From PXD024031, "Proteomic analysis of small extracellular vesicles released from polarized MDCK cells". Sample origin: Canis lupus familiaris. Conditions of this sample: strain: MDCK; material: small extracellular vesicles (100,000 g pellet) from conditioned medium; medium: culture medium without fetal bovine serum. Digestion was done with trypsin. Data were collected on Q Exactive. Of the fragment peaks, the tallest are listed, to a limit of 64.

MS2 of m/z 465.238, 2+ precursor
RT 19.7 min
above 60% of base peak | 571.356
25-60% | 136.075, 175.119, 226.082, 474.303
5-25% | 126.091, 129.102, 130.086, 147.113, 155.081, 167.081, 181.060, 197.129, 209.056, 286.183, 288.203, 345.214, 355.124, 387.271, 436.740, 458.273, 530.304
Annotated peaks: 175.119 y1+; 226.082 b2-H2O+; 286.183 y5++; 288.203 y2+; 387.271 y3+; 474.303 y4+; 571.356 y5+
Best match: ENDPSVLR, secure
Modifications: none
Elemental formula: C38H64N12O15
Monoisotopic mass: 928.4614 Da
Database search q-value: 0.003
Order taken from the database: E1-D3